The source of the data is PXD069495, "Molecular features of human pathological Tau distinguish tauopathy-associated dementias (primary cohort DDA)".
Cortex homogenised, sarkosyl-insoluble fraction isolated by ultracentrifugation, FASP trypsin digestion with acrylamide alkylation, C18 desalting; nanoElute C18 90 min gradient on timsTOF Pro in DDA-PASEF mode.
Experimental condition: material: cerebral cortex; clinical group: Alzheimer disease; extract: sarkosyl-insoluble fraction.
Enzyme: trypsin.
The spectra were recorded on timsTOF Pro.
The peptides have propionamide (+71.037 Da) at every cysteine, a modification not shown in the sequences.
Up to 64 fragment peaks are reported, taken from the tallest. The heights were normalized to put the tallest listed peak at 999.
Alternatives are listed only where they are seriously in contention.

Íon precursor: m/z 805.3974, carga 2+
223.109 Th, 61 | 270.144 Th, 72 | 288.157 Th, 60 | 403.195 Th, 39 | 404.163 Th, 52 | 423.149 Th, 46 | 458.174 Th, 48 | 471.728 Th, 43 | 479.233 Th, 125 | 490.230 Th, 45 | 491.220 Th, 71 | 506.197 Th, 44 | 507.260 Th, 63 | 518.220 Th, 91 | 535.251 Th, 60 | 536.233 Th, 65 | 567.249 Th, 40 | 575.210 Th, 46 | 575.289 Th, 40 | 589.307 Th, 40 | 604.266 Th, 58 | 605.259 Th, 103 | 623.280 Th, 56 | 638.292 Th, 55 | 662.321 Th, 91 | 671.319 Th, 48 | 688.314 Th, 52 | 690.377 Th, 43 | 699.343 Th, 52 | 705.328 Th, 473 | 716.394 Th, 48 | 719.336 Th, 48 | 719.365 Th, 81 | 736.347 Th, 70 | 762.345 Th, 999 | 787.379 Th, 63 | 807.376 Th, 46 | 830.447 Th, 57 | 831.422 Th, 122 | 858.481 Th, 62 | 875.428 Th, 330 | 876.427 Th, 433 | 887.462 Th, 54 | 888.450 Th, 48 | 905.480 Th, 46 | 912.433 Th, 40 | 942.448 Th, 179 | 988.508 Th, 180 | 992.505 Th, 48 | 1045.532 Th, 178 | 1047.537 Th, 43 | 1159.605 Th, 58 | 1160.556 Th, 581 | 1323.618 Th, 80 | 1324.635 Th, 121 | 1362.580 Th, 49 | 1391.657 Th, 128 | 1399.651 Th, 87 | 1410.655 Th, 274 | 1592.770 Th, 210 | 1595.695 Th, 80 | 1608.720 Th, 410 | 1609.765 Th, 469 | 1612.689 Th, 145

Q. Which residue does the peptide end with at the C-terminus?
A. Lysine, i.e. K.

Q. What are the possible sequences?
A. TVSYNGILGPECGTK
Confidence in the match: 0.99
Other possibilities: nothing close

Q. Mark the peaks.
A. 270.144 b3-18, 288.157 b3, 458.174 int. GPEC, 479.233 y4, 604.266 b6-18, 605.259 b6-17, 705.328 y6, 762.345 y7, 830.447 b8-18, 831.422 b8-17, 875.428 y8, 887.462 b9-18, 888.450 b9-17, 905.480 b9, 988.508 y9, 1045.532 y10, 1391.657 y13-18

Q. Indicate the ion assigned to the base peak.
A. m/z 762.345 represents y7, namely the last 7 residues (GPECGTK), charge 1+.

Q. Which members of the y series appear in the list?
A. y4, y6, y7, y8, y9 and y10.

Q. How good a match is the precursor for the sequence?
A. Calculated m/z 805.3982 implies an error of -0.9 ppm.